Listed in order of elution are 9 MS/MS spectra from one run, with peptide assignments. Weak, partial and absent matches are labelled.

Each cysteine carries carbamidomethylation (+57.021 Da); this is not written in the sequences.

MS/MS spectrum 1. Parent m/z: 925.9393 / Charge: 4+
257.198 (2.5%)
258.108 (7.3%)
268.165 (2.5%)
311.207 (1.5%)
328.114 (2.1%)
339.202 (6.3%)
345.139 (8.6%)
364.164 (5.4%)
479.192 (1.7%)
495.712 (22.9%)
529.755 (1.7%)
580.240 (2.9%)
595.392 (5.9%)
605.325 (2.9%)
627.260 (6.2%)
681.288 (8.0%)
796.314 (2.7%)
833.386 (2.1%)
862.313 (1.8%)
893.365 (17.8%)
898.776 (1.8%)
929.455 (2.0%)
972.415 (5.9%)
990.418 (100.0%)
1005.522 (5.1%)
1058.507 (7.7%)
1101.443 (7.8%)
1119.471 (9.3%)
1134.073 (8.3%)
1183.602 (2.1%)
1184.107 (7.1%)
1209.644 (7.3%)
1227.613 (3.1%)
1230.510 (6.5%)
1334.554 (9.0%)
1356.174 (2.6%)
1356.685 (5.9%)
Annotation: 257.198 b2 | 258.108 int QQ[Deamidated] | 268.165 int PGL | 339.202 int PGLA | 345.139 int SQE | 364.164 y3 | 479.192 y4 | 495.712 y9^2 | 580.240 y5 | 595.392 b6 | 605.325 b12^2 | 627.260 int PPDTTD | 681.288 y6 | 796.314 y7 | 893.365 y8 | 972.415 y9-18 | 990.418 y9 | 1005.522 b20^2 | 1101.443 y10-18 | 1119.471 y10 | 1184.107 b23^2 | 1209.644 b12 | 1227.613 b24^2 | 1334.554 y12 | 1356.174 b26^2 | 1356.685 b26^2 M+1
Proposed peptides:
  KKPGLAPSEETAPQPHAAAQQ[Deamidated]EVSQEPPDTTDGCK (confidence 35%)
  KKPGLAPSEETAPQPHAAAQQEVSQEPPDTTDGCK with an M+1 precursor (confidence 25%)
  KKPGLAPSEETAPQPHAAAQ[Deamidated]QEVSQEPPDTTDGCK (confidence 10%)
  KKPGLAPSEETAPQ[Deamidated]PHAAAQQEVSQEPPDTTDGCK (confidence 5%)

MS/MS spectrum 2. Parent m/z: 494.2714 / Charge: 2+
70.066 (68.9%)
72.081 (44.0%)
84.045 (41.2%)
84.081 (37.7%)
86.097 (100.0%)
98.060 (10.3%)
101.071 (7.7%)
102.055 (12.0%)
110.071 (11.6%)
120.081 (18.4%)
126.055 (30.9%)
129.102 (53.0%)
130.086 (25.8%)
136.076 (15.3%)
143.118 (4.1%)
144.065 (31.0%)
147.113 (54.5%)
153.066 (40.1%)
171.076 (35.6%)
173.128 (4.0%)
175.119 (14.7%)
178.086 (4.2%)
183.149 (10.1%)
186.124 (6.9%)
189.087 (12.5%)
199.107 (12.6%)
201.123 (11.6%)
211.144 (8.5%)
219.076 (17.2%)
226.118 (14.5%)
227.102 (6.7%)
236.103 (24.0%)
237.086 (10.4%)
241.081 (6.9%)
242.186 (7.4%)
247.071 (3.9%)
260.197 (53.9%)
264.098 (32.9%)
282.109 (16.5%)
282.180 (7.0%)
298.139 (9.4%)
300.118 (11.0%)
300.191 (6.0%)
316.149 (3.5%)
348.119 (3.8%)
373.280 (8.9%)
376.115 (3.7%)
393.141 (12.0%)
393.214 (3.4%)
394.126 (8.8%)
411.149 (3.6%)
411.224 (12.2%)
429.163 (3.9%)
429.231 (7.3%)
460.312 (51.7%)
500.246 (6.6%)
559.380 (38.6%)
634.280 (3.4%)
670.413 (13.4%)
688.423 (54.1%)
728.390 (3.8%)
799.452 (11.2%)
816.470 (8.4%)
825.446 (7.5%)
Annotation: 72.081 immonium V | 84.045 immonium E-18 | 84.081 immonium K-17 | 86.097 immonium L/I | 101.071 immonium Q | 102.055 immonium E | 129.102 y1-18 | 130.086 y1-17 | 144.065 a1 | 147.113 y1 | 173.128 int SI-28 | 201.123 int SI | 242.186 y2-18 | 260.197 y2 | 282.109 b2-18 | 282.180 int VSI-18 | 298.139 int EVS-18 | 300.118 b2 | 300.191 int VSI | 316.149 int EVS | 373.280 y3 | 411.149 b3-18 | 429.163 b3 | 429.231 int EVSI | 460.312 y4 | 559.380 y5 | 670.413 y6-18 | 688.423 y6 | 799.452 y7-17
Proposed peptides:
  [Acetyl]-EQEVSILK (confidence 85%)
Theoretical neutral mass: 986.5284 Da
Share of listed intensity explained: 60%
Cleavages seen: 6 of 7
Protein's organism: Mus musculus
Residues whose order the peaks leave open: E1-Q2

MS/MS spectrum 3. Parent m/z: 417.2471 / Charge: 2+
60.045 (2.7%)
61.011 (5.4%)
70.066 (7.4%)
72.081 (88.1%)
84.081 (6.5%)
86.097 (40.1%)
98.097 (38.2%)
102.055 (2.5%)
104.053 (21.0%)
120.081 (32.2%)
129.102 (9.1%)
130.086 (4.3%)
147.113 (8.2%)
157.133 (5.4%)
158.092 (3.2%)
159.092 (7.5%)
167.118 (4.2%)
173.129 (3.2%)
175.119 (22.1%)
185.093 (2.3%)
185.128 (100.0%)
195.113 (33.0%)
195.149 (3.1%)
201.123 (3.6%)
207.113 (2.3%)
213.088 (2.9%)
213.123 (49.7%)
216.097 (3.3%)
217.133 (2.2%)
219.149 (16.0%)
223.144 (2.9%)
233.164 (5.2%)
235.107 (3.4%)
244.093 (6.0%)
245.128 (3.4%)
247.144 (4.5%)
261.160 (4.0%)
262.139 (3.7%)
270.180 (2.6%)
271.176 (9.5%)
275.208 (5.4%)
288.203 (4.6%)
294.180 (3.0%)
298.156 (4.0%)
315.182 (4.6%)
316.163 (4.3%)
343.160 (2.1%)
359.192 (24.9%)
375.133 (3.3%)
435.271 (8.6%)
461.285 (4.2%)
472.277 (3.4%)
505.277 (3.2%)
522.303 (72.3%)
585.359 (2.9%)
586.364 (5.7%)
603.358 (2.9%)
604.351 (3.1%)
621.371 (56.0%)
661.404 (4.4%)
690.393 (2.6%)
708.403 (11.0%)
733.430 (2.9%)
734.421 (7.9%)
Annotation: 60.045 immonium S | 72.081 immonium V | 86.097 immonium L/I | 98.097 a1 | 120.081 immonium F | 158.092 y1-17 | 175.119 y1 | 185.128 a2 | 195.113 b2-18 | 207.113 int SF-28 | 213.123 b2 | 233.164 int FI-28 | 235.107 int SF | 261.160 int FI | 271.176 y2-17 | 288.203 y2 | 294.180 b3-18 | 435.271 y3 | 505.277 y4-17 | 522.303 y4 | 603.358 y5-18 | 604.351 y5-17 | 621.371 y5 | 690.393 y6-18 | 708.403 y6
Proposed peptides:
  [Delta:H(2)C(2)]-VSVSFIR (confidence 80%)

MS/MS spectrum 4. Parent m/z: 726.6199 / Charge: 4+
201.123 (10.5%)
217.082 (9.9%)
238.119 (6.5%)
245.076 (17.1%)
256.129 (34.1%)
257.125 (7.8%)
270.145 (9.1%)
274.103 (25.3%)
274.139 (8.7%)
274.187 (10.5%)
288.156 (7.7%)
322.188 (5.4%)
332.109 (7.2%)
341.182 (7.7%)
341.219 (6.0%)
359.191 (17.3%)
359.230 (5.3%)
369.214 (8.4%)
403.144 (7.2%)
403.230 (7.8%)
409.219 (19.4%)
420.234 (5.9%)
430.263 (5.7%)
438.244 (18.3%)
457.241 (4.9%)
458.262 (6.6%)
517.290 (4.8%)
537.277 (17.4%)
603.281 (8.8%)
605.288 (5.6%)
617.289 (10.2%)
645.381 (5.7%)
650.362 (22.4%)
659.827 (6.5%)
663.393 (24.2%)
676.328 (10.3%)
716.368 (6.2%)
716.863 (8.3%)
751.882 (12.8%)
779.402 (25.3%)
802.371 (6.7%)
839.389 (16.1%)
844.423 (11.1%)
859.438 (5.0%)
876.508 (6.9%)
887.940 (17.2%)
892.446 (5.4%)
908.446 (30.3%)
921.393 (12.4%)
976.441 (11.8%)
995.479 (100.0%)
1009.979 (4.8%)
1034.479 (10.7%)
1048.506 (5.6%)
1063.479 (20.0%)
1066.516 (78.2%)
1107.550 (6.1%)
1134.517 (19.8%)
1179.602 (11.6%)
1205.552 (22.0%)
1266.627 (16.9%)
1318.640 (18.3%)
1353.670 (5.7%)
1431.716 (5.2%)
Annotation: 256.129 b4-17^2 | 420.234 y4-18 | 438.244 y4 | 663.393 y6 | 876.508 y8 | 921.393 b7 | 1034.479 b8
Proposed peptides:
  LEERYDDLKEEMTLM[Oxidation]LNVPKPGHK with an M+2 precursor (confidence 35%)
  LEERYDDLKEEM[Oxidation]TLMLNVPKPGHK with an M+2 precursor (confidence 25%)
Too few site-determining ions to place the modification firmly.

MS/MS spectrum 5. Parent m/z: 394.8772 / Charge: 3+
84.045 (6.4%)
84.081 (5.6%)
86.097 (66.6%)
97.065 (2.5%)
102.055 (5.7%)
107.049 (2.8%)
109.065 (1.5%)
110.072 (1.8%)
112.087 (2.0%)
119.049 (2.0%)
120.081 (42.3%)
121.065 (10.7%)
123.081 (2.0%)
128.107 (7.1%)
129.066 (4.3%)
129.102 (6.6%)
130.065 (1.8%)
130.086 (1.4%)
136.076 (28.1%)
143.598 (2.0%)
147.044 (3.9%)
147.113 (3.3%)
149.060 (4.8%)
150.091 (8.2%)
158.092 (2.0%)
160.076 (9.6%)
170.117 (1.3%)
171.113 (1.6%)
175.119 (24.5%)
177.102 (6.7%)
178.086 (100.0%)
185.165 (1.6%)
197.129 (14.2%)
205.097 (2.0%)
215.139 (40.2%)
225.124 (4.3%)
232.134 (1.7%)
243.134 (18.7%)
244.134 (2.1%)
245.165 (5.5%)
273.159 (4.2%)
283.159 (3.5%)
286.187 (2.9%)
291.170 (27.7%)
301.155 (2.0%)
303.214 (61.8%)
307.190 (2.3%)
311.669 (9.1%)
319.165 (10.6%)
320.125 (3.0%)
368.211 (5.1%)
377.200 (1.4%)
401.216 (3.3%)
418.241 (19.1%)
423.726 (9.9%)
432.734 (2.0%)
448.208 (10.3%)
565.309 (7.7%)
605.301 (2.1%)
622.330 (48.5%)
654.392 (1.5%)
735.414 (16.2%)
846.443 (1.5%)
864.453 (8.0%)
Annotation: 84.045 immonium E-18 | 84.081 immonium K-17 | 86.097 immonium L/I | 102.055 immonium E | 112.087 immonium R-17 | 120.081 immonium F | 136.076 immonium Y | 143.598 y2-17^2 | 158.092 y1-17 | 171.113 int IG | 175.119 y1 | 177.102 int GF-28 | 178.086 a1 | 205.097 int GF | 215.139 int IE-28 | 225.124 int IE-18 | 243.134 int IE | 283.159 y4^2 | 286.187 y2-17 | 291.170 a2 | 301.155 b2-18 | 303.214 y2 | 311.669 y5^2 | 319.165 b2 | 320.125 int GFD | 368.211 y6^2 | 401.216 y3-17 | 418.241 y3 | 423.726 y7-18^2 | 432.734 y7^2 | 448.208 b3 | 565.309 y4 | 605.301 y5-17 | 622.330 y5 | 735.414 y6 | 846.443 y7-18 | 864.453 y7
Proposed peptides:
  [Acetyl]-YIEIGFDKR (confidence 80%)

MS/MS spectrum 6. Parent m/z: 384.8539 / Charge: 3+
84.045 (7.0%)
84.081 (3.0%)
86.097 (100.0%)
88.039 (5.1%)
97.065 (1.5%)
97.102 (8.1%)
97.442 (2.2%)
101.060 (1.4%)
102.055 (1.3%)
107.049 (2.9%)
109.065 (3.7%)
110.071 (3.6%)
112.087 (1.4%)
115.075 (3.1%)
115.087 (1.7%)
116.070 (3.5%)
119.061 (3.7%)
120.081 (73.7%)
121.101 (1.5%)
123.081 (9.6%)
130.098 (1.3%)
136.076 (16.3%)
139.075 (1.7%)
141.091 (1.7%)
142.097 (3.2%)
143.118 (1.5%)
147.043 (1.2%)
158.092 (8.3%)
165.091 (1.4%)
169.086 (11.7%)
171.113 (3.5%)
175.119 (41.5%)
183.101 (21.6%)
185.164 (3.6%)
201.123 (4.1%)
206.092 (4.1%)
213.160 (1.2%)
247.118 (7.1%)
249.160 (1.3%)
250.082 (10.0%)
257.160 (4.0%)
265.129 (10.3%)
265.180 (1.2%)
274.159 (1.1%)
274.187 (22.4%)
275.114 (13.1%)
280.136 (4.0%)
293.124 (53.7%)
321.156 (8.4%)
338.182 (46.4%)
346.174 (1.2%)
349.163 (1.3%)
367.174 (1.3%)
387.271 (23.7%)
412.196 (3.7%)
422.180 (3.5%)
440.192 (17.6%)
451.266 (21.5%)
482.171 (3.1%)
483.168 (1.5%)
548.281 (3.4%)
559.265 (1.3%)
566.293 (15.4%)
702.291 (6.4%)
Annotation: 84.045 immonium E-18 | 86.097 immonium L/I | 88.039 immonium D | 102.055 immonium E | 110.071 immonium H | 112.087 immonium R-17 | 120.081 immonium F | 136.076 immonium Y | 158.092 y1-17 | 175.119 y1 | 265.129 a2 | 275.114 b2-18 | 293.124 b2 | 321.156 y2-17 | 338.182 y2 | 412.196 a3 | 422.180 b3-18 | 440.192 b3 | 451.266 y3 | 548.281 y4-18 | 566.293 y4 | 702.291 b5
Proposed peptides:
  [Delta:H(2)C(2)]-EHFFDLYR (confidence 80%)

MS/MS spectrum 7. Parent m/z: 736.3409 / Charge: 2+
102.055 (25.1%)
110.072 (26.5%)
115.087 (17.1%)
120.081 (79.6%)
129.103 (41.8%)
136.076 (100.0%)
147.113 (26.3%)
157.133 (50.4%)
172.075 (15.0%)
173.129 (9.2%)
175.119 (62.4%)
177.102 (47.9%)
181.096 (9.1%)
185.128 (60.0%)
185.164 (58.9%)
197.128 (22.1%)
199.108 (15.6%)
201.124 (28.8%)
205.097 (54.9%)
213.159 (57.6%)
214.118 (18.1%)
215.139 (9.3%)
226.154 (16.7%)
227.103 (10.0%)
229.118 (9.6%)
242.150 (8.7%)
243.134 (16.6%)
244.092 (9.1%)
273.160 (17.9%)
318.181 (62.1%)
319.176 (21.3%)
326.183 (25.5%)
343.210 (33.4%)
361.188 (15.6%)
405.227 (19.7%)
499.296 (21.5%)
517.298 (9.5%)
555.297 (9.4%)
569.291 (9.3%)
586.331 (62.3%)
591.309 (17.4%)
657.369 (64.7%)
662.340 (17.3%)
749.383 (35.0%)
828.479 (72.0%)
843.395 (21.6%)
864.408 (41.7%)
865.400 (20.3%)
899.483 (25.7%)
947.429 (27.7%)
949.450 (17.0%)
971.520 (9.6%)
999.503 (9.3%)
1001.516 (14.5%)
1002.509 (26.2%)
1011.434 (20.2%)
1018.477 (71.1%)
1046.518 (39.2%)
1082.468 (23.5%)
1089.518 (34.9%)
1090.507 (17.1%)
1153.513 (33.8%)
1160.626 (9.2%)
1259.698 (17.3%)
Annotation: 120.081 immonium F | 175.119 y1 | 177.102 a2 | 205.097 b2 | 318.181 b3 | 405.227 y3 | 591.309 y4 | 662.340 y5 | 749.383 y6 | 864.408 y7 | 1011.434 y8 | 1018.477 y9-64 | 1082.468 y9 | 1089.518 y10-64 | 1153.513 y10
Proposed peptides:
  GFLAAM[Oxidation]DSAWMVR with an M+1 precursor (confidence 90%)
Theoretical neutral mass: 1469.6795 Da
Share of listed intensity explained: 33%
Cleavages seen: 10 of 12
Protein's organism: Mus musculus
Residues whose order the peaks leave open: G1-F2, M11-V12

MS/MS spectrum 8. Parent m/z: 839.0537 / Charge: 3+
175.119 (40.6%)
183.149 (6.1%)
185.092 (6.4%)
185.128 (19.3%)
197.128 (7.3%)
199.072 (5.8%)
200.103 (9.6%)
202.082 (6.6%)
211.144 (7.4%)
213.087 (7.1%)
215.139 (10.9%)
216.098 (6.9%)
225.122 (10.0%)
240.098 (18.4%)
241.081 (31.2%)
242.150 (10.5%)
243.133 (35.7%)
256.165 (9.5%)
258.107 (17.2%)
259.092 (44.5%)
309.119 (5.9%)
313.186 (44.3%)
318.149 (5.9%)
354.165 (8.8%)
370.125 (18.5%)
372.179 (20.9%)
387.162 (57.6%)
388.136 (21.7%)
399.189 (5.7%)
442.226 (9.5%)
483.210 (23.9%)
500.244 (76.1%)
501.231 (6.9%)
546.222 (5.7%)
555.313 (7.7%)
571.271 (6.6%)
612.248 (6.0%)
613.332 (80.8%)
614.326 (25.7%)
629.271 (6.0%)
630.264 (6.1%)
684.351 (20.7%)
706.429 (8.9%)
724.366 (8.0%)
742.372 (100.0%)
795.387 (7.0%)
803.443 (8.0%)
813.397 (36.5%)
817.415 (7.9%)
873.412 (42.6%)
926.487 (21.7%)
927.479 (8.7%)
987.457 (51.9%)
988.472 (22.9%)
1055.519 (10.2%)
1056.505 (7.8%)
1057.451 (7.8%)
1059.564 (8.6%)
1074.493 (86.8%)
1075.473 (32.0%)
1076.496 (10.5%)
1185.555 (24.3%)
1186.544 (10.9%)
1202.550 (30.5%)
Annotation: 175.119 y1 | 185.128 b2 | 200.103 int AQ | 202.082 int SN | 215.139 int LE-28 | 216.098 int QS | 225.122 int LE-18 | 240.098 int EQ-18 | 241.081 int EE-18 | 242.150 int QL | 243.133 int LE | 258.107 int EQ | 259.092 int EE | 313.186 b3 | 354.165 int LEE-18 | 370.125 int EEE-18 | 372.179 int LEE | 387.162 y3 | 388.136 int EEE | 442.226 int AQLE | 500.244 y4 | 555.313 b5 | 613.332 y5 | 684.351 b6 | 724.366 y6-18 | 742.372 y6 | 795.387 b7-18 | 813.397 b7 | 873.412 y7 | 926.487 b8 | 987.457 y8 | 1055.519 b9 | 1057.451 y9-17 | 1074.493 y9 | 1202.550 y10
Proposed peptides:
  IAQLEEELEEEQSNMELLN[Ammonia-loss]DR (confidence 75%)

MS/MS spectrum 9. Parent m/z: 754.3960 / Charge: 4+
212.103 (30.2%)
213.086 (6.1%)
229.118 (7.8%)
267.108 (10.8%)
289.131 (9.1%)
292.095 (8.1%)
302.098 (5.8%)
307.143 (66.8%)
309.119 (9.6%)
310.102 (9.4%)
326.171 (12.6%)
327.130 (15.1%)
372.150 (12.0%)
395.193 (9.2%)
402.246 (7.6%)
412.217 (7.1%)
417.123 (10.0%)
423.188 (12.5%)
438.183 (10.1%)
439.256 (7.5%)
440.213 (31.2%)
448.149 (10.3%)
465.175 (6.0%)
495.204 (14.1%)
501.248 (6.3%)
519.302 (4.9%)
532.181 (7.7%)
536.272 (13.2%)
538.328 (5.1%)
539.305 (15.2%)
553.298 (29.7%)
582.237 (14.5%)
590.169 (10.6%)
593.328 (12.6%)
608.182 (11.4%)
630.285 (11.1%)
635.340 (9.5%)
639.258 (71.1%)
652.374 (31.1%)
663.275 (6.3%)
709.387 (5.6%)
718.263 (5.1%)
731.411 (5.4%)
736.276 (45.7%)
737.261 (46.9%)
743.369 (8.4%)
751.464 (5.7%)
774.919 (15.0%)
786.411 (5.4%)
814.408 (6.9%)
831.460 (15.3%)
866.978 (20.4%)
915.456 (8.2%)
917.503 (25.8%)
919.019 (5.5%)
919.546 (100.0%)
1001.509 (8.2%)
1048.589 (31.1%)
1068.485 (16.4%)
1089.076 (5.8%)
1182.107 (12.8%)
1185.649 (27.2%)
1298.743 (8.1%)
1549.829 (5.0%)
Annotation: 212.103 b2 | 213.086 int PD | 229.118 int DI | 267.108 int HE | 302.098 int GEN[Deamidated] | 309.119 b3-18 | 310.102 b3-17 | 326.171 int PDI | 327.130 b3 | 402.246 y3 | 412.217 a4 | 417.123 int GEN[Deamidated]D | 423.188 b4-17 | 439.256 int PDIL | 440.213 b4 | 501.248 int SYLH | 536.272 b5-17 | 539.305 y4 | 553.298 b5 | 593.328 y10^2 | 635.340 b6-17 | 709.387 b7 | 751.464 y6 | 774.919 y13^2 | 831.460 y14^2 | 866.978 y15^2 | 917.503 y16^2 | 919.546 y8 | 1048.589 y9 | 1068.485 b10 | 1089.076 y19^2 | 1185.649 y10 | 1298.743 y11
Proposed peptides:
  NPDILVGEN[Deamidated]DLTALSYLHEPAVLHNLR (confidence 95%)
Theoretical neutral mass: 3013.5509 Da
Share of listed intensity explained: 53%
Cleavages seen: 18 of 26
Residues whose order the peaks leave open: N1-P2, V6-G7, N9-D10, S15-Y16, P20-A21, V22-L23, N25-R27

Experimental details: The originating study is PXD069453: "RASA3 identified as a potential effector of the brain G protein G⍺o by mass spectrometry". Taxonomy: Mus musculus. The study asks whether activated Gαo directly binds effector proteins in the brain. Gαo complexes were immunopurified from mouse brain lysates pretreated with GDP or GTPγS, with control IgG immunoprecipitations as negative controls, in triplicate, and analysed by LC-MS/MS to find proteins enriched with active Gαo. The sample: material: whole brain lysate immunoprecipitate; treatment: control IgG IP; extract: gel plug in-gel tryptic digest. The proteins underwent trypsin digestion. Spectra were acquired on Q Exactive Plus.